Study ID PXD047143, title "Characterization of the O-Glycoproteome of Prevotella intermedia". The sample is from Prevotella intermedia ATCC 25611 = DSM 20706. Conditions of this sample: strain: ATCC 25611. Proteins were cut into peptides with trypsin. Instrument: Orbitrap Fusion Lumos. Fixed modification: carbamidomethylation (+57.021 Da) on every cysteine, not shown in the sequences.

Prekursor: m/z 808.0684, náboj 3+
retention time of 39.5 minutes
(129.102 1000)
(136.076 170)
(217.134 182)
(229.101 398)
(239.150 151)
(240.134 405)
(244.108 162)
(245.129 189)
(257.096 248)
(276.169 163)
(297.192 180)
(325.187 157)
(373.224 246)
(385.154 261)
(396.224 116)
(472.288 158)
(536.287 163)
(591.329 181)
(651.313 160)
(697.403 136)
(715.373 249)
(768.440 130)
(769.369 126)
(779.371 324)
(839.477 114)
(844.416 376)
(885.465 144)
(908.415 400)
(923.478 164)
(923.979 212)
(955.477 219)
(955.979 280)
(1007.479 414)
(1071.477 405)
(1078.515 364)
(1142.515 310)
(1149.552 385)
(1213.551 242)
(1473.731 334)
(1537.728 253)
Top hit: CIQ[-17.0265]KPFKPGGIAAYEQDM[+15.9949]LTR
ID confidence: 0.60
Alternatives: something else, 0.40
Measured neutral mass: 2421.183 Da
Labelled peaks: 136.076 immonium Y, 276.169 y2, 325.187 PGGI internal, 373.224 KPF internal, 385.154 b3, 396.224 PGGIA internal, 472.288 y4-CH4SO, 536.287 y4, 651.313 y5, 715.373 y6-CH4SO, 769.369 y14++, 779.371 y6, 844.416 y7-CH4SO, 885.465 b7, 908.415 y7, 923.478 y17-CH4SO++, 923.979 y17-CH4SO++ 13C, 955.477 y17++, 955.979 y17++ 13C, 1007.479 y8-CH4SO, 1071.477 y8, 1078.515 y9-CH4SO, 1142.515 y9, 1149.552 y10-CH4SO, 1213.551 y10, 1473.731 y14-CH4SO, 1537.728 y14